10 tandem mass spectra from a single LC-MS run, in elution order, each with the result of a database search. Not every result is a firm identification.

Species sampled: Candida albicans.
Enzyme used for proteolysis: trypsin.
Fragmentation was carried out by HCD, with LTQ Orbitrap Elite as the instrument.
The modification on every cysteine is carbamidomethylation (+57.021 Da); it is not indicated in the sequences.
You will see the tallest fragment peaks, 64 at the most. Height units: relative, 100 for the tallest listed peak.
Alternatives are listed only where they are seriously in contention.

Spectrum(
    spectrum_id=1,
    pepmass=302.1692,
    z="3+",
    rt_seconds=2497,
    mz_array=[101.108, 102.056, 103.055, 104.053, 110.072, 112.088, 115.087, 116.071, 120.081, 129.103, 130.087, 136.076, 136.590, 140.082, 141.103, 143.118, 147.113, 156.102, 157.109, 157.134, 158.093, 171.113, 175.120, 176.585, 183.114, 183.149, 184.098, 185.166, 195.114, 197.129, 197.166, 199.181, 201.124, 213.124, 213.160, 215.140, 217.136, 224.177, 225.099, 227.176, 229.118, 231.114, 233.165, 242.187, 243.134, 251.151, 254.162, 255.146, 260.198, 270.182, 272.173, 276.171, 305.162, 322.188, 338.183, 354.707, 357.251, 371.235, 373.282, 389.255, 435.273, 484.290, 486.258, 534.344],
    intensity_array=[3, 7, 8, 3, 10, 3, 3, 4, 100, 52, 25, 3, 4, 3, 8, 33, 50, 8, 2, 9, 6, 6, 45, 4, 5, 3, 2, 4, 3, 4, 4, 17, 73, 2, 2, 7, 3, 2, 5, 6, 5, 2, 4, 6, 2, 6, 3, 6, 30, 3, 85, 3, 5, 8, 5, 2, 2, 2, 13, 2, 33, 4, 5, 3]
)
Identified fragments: 175.120 = y1 +R, 272.173 = y2 +P, 136.590 = y2^2, 276.171 = b2 +FK, 389.255 = b3 +L, 157.109 = y1-H2O, 158.093 = y1-NH3, 254.162 = y2-H2O, 255.146 = y2-NH3, 486.258 = int(KLED), 101.108 = immonium K, 102.056 = immonium E, 112.088 = immonium R-NH3, 120.081 = immonium F
Shortlist:
1. FKLEDPR | 70%

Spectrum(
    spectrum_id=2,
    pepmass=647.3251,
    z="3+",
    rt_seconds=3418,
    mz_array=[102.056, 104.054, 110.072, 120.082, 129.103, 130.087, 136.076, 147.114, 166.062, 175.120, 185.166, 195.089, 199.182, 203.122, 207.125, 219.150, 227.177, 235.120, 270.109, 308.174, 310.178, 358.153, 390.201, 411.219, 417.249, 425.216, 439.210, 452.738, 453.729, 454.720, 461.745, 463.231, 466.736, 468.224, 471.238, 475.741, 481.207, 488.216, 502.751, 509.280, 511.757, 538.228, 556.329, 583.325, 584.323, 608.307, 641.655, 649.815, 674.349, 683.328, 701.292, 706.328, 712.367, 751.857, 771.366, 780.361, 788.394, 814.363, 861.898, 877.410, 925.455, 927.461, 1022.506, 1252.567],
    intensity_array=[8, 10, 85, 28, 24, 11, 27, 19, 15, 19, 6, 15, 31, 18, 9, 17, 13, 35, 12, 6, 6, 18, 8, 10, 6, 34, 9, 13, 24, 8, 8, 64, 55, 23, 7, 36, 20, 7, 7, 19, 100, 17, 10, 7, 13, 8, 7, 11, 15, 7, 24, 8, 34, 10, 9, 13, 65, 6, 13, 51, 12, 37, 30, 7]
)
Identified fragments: 147.114 = y1 +K, 390.201 = y3 +NE, 608.307 = y5 +FA, 780.361 = y7 +GD, 877.410 = y8 +P, 439.210 = y8^2, 583.325 = b5, 712.367 = b6 +E, 425.216 = b7^2 +H, 475.741 = b8^2 +T, 129.103 = y1-H2O, 130.087 = y1-NH3, 466.736 = b8-H2O^2, 641.655 = precursor-NH3^3, 270.109 = int(PGD), 488.216 = int(PGDFA), 102.056 = immonium E, 110.072 = immonium H, 120.082 = immonium F
Shortlist:
1. SREPLEHTIPGDFANEK | 99%
Calculated mass: 1938.9436 Da
Precursor error: +5.1 ppm
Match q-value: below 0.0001
Order not shown by the fragments: S1-L5, G11-D12, F13-A14, N15-E16

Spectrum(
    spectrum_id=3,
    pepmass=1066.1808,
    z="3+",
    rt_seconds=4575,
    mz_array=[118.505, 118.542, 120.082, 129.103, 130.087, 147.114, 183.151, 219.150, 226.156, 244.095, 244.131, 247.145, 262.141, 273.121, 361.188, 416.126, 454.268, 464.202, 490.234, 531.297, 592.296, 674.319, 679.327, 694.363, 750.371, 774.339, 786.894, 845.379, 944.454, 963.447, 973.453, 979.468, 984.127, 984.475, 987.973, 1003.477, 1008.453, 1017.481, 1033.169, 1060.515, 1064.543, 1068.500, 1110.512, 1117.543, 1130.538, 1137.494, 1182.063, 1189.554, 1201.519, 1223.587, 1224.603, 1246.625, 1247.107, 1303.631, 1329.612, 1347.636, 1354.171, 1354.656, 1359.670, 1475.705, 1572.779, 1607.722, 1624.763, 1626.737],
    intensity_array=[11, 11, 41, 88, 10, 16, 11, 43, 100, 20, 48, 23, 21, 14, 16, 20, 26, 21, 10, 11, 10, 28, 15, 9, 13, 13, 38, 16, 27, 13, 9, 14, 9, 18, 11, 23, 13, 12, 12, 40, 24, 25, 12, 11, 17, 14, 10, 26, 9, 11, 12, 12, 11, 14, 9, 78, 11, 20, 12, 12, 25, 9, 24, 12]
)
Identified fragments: 147.114 = y1 +K, 262.141 = y2 +D, 464.202 = y4 +SD, 592.296 = y5 +K, 679.327 = y6 +S, 750.371 = y7 +A, 1008.453 = y9 +EE, 1137.494 = y10 +E, 1347.636 = y12 +PI, 674.319 = y12^2, 1572.779 = y14 +PK, 786.894 = y14^2, 1117.543 = y20^2, 1182.063 = y21^2 +E, 1303.631 = y23^2 +DK, 1354.171 = y24^2 +T, 247.145 = b2 +VF, 361.188 = b3 +N, 490.234 = b4 +E, 963.447 = b8, 1110.512 = b9 +F, 1223.587 = b10 +L, 1624.763 = b14, 129.103 = y1-H2O, 130.087 = y1-NH3, 244.131 = y2-H2O, 1329.612 = y12-H2O, 1607.722 = b14-NH3, 219.150 = a2, 1060.515 = precursor-NH3^3, 226.156 = int(PK), 244.095 = int(NE), 273.121 = int(SNA), 120.082 = immonium F
Shortlist:
1. VFNETDKEFLSNAEPKPIEEEASKSDDK | 99%
Calculated mass: 3195.5095 Da
Precursor error: +3.4 ppm
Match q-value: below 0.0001
Order not shown by the fragments: V1-F2, D6-K7, S11-E14, P15-K16, P17-I18, S25-D26
Probably co-isolated: YSTGDHLAVWPSNSDENIK (2+, m/z 1067.00): 845.379 = b8, 944.454 = b9, 1003.477 = y9, 1130.538 = b10, 1189.554 = y10

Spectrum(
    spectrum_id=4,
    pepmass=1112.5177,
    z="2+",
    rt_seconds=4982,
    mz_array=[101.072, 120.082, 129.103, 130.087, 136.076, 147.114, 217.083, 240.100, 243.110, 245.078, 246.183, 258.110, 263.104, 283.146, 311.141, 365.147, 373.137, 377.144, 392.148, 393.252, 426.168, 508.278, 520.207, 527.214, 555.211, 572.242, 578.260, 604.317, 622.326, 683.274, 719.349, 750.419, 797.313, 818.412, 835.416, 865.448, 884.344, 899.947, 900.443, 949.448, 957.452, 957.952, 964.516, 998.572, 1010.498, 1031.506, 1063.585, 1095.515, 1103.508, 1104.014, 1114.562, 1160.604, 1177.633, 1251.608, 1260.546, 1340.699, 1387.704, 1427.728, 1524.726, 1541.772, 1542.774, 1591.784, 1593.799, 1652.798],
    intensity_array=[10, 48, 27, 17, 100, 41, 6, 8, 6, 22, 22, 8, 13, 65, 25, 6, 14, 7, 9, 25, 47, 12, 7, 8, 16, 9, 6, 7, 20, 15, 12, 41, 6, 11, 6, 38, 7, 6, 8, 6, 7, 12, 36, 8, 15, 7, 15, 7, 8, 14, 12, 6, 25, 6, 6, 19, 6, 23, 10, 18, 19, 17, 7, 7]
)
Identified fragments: 147.114 = y1 +K, 246.183 = y2 +V, 393.252 = y3 +F, 508.278 = y4 +D, 622.326 = y5 +N, 750.419 = y6 +K, 865.448 = y7 +D, 964.516 = y8 +V, 1063.585 = y9 +V, 1177.633 = y10 +N, 1340.699 = y11 +Y, 1427.728 = y12 +S, 1541.772 = y13 +N, 835.416 = y14^2 +Q, 899.947 = y15^2 +E, 957.452 = y16^2 +D, 311.141 = b2 +YF, 426.168 = b3 +D, 555.211 = b4 +E, 683.274 = b5 +Q, 797.313 = b6 +N, 884.344 = b7 +S, 129.103 = y1-H2O, 130.087 = y1-NH3, 604.317 = y5-H2O, 1160.604 = y10-NH3, 1524.726 = y13-NH3, 1652.798 = y14-NH3, 283.146 = a2, 527.214 = a4, 1103.508 = precursor-H2O^2, 1104.014 = precursor-NH3^2, 217.083 = int(DE-CO), 240.100 = int(EQ-H2O), 243.110 = int(QN), 245.078 = int(DE), 258.110 = int(EQ), 263.104 = int(FD), 365.147 = int(NSY), 373.137 = int(DEQ), 392.148 = int(FDE), 520.207 = int(FDEQ), 101.072 = immonium Q, 120.082 = immonium F, 136.076 = immonium Y, 900.443 = y15^2 M+1, 957.952 = y16^2 M+1, 1542.774 = y13 M+1
Shortlist:
1. YFDEQNSYNVVDKNDFVK | 99%
Calculated mass: 2223.0120 Da
Precursor error: +4.0 ppm
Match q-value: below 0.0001
Order not shown by the fragments: Y1-F2

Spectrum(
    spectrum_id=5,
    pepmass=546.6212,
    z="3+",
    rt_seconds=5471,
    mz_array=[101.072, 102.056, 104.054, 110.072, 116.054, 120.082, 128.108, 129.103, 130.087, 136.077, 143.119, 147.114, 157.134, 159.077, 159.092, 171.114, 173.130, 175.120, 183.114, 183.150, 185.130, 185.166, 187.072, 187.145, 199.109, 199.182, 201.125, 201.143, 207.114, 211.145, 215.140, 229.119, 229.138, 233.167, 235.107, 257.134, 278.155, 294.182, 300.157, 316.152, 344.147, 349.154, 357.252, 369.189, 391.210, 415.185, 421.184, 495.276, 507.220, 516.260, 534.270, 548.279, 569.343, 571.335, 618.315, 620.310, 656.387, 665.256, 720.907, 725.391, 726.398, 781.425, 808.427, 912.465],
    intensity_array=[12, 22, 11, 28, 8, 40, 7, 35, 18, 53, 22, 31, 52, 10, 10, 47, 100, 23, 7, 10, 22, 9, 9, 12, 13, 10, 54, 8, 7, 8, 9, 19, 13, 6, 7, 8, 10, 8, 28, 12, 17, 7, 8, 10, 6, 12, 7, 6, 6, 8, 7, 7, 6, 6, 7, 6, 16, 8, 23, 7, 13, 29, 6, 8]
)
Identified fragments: 147.114 = y1 +K, 569.343 = y5, 781.425 = y7 +PD, 201.125 = b2 +SI, 316.152 = b3 +D, 129.103 = y1-H2O, 130.087 = y1-NH3, 183.114 = b2-H2O, 173.130 = a2, 300.157 = int(IDA), 344.147 = int(DID), 415.185 = int(DIDA), 421.184 = int(PDAH), 534.270 = int(PDAHL), 102.056 = immonium E, 110.072 = immonium H
Shortlist:
1. SIDIDALEPDAHLTK | 90%
Calculated mass: 1636.8308 Da
Precursor error: +6.7 ppm
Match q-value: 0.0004
Order not shown by the fragments: S1-I2, I4-E8, P9-D10, A11-T14

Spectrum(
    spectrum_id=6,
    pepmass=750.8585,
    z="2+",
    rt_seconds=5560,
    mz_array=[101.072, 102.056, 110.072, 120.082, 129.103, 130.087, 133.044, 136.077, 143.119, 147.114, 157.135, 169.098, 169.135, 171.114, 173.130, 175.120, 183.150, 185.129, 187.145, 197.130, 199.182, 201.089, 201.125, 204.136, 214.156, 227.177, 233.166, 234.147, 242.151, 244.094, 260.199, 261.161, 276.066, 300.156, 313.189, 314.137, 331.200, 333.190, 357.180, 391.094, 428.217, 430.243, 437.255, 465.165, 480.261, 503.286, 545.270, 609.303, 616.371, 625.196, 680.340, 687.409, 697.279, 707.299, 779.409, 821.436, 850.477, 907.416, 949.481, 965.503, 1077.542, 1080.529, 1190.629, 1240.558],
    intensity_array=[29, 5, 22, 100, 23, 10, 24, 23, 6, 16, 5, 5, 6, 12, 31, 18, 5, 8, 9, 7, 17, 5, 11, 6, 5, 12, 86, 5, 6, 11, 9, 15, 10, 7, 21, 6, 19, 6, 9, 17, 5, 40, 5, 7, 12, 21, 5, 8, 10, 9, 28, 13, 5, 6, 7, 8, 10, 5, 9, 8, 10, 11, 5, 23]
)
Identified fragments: 147.114 = y1 +K, 260.199 = y2 +L, 503.286 = y4 +NE, 616.371 = y5 +I, 687.409 = y6 +A, 850.477 = y7 +Y, 965.503 = y8 +D, 1080.529 = y9 +D, 1240.558 = y10 +C, 261.161 = b2 +FI, 129.103 = y1-H2O, 130.087 = y1-NH3, 233.166 = a2, 357.180 = int(INE), 391.094 = int(CDD), 428.217 = int(AINE), 465.165 = int(DDYA), 102.056 = immonium E, 120.082 = immonium F, 133.044 = immonium C(cam), 136.077 = immonium Y
Shortlist:
1. FICDDYAINELK | 99%
Calculated mass: 1499.6966 Da
Precursor error: +3.9 ppm
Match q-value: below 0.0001
Order not shown by the fragments: F1-I2, N9-E10

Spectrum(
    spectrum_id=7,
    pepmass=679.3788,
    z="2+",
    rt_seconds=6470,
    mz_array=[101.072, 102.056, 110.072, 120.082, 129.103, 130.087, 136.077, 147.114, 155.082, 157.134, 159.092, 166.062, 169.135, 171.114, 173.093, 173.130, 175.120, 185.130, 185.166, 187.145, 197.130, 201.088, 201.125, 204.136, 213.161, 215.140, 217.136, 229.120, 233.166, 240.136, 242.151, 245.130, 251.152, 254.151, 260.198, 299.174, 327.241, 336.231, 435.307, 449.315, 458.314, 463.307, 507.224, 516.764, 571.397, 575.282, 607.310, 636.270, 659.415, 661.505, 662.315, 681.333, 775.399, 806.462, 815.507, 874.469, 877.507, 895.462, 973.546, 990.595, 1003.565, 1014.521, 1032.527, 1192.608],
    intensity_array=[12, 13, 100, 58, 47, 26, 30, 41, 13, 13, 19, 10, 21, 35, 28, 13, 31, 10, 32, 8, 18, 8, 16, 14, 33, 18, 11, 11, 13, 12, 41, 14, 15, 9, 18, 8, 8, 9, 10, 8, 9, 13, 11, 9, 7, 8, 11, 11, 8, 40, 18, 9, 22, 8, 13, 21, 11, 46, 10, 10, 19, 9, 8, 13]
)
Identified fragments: 147.114 = y1 +K, 260.198 = y2 +L, 895.462 = y7, 1032.527 = y8 +H, 516.764 = y8^2, 213.161 = b2 +VL, 463.307 = b4 +IH, 129.103 = y1-H2O, 130.087 = y1-NH3, 185.166 = a2, 435.307 = a4, 507.224 = int(PFFD), 636.270 = int(PFFDE), 102.056 = immonium E, 110.072 = immonium H, 120.082 = immonium F
Shortlist:
1. VLIHPFFDELK | 90%
Calculated mass: 1356.7442 Da
Precursor error: -0.8 ppm
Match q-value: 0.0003
Order not shown by the fragments: V1-L2, P5-E9
Probably co-isolated: ASVEVVISPTSDR (2+, m/z 680.36): 175.120 = y1, 575.282 = y5, 662.315 = y6, 775.399 = y7, 874.469 = y8

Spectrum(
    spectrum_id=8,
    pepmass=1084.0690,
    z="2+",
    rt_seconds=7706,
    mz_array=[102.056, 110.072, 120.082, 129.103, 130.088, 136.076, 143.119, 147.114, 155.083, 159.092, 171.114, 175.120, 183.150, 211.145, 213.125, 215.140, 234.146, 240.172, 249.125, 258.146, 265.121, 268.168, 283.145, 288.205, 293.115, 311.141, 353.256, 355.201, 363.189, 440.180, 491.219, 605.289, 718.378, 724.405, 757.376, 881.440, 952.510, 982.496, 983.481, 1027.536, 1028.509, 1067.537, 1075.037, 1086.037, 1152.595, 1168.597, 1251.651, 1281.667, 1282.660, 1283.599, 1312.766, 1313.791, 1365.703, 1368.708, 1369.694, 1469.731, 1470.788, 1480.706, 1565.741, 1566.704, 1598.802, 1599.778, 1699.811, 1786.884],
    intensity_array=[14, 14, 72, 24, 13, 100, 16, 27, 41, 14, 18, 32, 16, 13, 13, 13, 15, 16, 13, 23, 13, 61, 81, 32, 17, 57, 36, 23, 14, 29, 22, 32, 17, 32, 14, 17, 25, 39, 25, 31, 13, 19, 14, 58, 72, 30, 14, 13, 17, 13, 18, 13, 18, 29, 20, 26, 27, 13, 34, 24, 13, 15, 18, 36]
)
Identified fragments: 175.120 = y1 +R, 724.405 = y6, 952.510 = y8 +LD, 1067.537 = y9 +D, 1168.597 = y10 +T, 1281.667 = y11 +L, 1368.708 = y12 +S, 1469.731 = y13 +T, 1598.802 = y14 +E, 1699.811 = y15 +T, 1786.884 = y16 +S, 1027.536 = y19^2 +PGI, 211.145 = b2 +IP, 268.168 = b3 +G, 183.150 = a2, 240.172 = a3, 1075.037 = precursor-H2O^2, 258.146 = int(GIS), 355.201 = int(PGIS), 102.056 = immonium E, 136.076 = immonium Y, 1282.660 = y11 M+1
Shortlist:
1. IPGISTETSLTDLDLTYATR | 99%
Calculated mass: 2166.1056 Da
Precursor error: +8.2 ppm
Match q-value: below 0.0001
Order not shown by the fragments: L13-D14, L15-T19

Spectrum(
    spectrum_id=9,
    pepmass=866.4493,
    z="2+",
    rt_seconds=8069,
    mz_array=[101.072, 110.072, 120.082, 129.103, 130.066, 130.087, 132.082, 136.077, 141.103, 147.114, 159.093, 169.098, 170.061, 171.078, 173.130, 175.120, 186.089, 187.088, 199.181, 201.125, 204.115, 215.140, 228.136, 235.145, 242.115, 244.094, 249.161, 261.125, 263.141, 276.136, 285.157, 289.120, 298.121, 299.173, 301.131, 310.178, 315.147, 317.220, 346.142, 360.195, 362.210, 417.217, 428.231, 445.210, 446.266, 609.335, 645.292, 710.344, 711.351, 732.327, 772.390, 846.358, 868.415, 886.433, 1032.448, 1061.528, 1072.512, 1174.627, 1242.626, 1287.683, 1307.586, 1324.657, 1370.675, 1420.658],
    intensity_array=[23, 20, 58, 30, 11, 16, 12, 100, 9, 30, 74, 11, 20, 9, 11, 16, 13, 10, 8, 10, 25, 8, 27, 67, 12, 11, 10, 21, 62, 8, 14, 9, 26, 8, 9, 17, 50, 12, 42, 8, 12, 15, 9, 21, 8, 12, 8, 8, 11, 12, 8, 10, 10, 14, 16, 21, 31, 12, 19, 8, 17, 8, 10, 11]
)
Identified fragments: 147.114 = y1 +K, 317.220 = y3 +GL, 446.266 = y4 +E, 609.335 = y5 +Y, 772.390 = y6 +Y, 886.433 = y7 +N, 1072.512 = y8 +W, 1242.626 = y10 +GI, 1370.675 = y11 +Q, 263.141 = b2 +YV, 362.210 = b3 +V, 129.103 = y1-H2O, 130.087 = y1-NH3, 868.415 = y7-H2O, 235.145 = a2, 285.157 = int(VQG), 299.173 = int(QGI), 101.072 = immonium Q, 136.077 = immonium Y, 159.093 = immonium W
Shortlist:
1. YVVQGIWNYYEGLK | 99%
Calculated mass: 1730.8668 Da
Precursor error: +9.9 ppm
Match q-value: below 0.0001
Order not shown by the fragments: Y1-V2, G5-I6, G12-L13

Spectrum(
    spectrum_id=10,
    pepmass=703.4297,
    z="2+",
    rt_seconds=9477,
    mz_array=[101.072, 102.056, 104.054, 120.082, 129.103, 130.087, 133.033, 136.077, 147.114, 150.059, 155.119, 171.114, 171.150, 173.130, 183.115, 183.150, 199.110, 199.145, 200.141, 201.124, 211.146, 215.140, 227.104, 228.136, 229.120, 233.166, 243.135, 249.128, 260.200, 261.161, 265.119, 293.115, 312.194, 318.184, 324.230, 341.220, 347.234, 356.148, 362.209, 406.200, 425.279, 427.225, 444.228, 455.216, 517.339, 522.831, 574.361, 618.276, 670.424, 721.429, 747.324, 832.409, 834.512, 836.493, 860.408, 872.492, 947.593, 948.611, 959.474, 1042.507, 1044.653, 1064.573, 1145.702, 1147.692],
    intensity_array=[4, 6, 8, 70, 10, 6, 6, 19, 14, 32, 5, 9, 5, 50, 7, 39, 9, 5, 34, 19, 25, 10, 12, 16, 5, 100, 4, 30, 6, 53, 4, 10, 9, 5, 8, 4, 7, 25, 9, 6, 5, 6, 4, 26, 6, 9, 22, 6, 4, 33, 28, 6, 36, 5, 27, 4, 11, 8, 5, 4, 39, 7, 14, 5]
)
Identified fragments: 147.114 = y1 +K, 260.200 = y2 +L, 347.234 = y3 +S, 517.339 = y5 +GL, 574.361 = y6 +G, 721.429 = y7 +F, 834.512 = y8 +L, 947.593 = y9 +I, 1044.653 = y10 +P, 522.831 = y10^2, 1145.702 = y11 +T, 261.161 = b2 +FI, 362.209 = b3 +T, 129.103 = y1-H2O, 130.087 = y1-NH3, 233.166 = a2, 171.114 = int(GL), 173.130 = int(LS-CO), 183.115 = int(LS-H2O), 183.150 = int(PI-CO), 199.110 = int(TP), 201.124 = int(LS), 211.146 = int(PI), 215.140 = int(IT), 228.136 = int(GGL), 312.194 = int(ITP), 318.184 = int(LFG), 324.230 = int(PIL), 425.279 = int(ITPI), 120.082 = immonium F
Shortlist:
1. FITPILFGGLSLK | 99%
Calculated mass: 1404.8381 Da
Precursor error: +4.8 ppm
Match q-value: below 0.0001
Order not shown by the fragments: F1-I2, G9-L10